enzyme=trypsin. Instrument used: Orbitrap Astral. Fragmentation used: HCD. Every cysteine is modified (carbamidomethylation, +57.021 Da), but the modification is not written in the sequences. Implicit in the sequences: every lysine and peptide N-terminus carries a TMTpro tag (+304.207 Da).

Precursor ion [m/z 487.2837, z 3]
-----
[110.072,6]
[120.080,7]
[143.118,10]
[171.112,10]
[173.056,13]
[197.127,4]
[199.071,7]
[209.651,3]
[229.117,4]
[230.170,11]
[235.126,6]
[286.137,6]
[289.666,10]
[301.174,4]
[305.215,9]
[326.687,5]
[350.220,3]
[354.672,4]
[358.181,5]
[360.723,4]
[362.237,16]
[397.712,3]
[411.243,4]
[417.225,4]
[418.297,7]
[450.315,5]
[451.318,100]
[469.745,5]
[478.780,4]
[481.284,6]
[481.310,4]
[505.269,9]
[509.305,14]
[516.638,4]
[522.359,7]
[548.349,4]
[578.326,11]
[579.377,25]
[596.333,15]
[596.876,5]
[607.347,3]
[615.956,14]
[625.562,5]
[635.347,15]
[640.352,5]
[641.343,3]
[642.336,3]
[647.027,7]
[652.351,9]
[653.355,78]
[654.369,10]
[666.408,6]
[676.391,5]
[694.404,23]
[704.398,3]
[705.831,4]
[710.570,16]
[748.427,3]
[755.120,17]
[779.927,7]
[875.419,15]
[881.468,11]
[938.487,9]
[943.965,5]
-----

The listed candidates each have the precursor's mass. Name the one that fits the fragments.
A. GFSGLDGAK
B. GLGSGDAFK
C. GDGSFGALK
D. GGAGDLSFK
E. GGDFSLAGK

Candidate A, GFSGLDGAK. How many b and y ions does each candidate match? 10 for A, 3 for B, 2 for C, 2 for D and 4 for E.

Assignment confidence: 99%
Fragment ions:
451.318  y1
522.359  y2
579.377  y3
694.404  y4
362.237  b1
509.305  b2
596.333  b3
653.355  b4
881.468  b6
938.487  b7
676.391  y4-H2O
578.326  b3-H2O
635.347  b4-H2O
748.427  b5-H2O
481.310  a2
481.284  parent-H2O+++
143.118  int(GL-CO)
171.112  int(GL)
173.056  int(DG)
229.117  int(LD)
286.137  int(GLD)
120.080  F immonium
305.215  cleaved tag